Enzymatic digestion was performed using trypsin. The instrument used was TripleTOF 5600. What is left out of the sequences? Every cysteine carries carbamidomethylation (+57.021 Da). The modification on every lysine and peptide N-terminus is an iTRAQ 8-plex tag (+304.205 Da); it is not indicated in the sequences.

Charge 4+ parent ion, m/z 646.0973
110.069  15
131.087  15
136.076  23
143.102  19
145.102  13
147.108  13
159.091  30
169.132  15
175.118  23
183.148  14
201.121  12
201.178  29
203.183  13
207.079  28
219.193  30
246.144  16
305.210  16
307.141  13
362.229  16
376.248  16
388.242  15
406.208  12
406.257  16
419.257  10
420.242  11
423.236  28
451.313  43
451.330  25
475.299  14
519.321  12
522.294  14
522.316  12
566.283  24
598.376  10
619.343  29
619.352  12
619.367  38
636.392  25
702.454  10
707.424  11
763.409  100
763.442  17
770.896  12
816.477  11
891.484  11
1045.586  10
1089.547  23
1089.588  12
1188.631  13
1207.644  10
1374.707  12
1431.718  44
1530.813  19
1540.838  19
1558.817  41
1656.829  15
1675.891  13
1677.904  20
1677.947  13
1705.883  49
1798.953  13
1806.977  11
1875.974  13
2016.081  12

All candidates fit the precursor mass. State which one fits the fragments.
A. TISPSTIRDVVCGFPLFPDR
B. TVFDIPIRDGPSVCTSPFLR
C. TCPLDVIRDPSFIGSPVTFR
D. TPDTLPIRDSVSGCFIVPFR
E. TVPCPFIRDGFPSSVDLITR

Candidate C. A count of matched b and y ions gives 3 for A, 3 for B, 12 for C, 2 for D and 2 for E.

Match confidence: 0.99
Assignments: y1 175.118, intact tag 305.210, y3-NH3 406.208, b1 406.257, y3 423.236, y4 522.294, b2 566.283, y5 619.352, y7 763.409, b11-H2O²⁺ 770.896, y11 1207.644, a11 1530.813, b11 1558.817, b12 1705.883, b14 1875.974, y18 2016.081